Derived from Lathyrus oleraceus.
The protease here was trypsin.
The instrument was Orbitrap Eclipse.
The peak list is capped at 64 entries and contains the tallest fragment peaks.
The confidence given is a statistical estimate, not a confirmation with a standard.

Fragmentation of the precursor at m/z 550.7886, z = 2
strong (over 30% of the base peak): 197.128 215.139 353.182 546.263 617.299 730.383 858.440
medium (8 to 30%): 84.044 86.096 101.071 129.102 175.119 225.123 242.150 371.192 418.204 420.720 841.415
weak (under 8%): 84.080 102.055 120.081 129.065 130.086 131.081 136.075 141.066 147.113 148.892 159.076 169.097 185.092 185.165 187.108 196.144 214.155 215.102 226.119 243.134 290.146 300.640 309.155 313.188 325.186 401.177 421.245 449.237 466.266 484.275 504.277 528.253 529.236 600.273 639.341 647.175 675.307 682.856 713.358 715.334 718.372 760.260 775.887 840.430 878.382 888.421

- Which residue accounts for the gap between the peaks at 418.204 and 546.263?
  A gap of 128.059 fits glutamine (Q), residue mass 128.059.

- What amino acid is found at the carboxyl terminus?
  That is arginine (R).

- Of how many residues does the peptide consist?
  Length: 9 residues.

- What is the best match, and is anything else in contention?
  ELQLAQQDR (high)

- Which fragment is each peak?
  {"imm E-H2O": 84.044, "imm L/I": 86.096, "imm Q": 101.071, "a1": 102.055, "y1": 175.119, "int. LQ-CO": 214.155, "a2": 215.139, "b2-H2O": 225.123, "int. LQ": 242.150, "b2": 243.134, "y2": 290.146, "y5-NH3++": 300.640, "y5++": 309.155, "int. QLA": 313.188, "b3-H2O": 353.182, "b3": 371.192, "y3-NH3": 401.177, "y3": 418.204, "y7-H2O++": 420.720, "b4-H2O": 466.266, "b4": 484.275, "y4-H2O": 528.253, "y4-NH3": 529.236, "y4": 546.263, "y5-NH3": 600.273, "y5": 617.299, "y6-NH3": 713.358, "y6": 730.383, "y7-H2O": 840.430, "y7-NH3": 841.415, "y7": 858.440}

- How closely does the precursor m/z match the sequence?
  The calculated m/z equals 550.7884; accordingly, the error equals +0.4 ppm.

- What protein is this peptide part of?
  Heat shock 70 kDa protein 16 (KIW84_054973, A0A9D4WX15, Pisum sativum), residues 578 to 586; the same sequence is also encoded elsewhere (other genes: 1).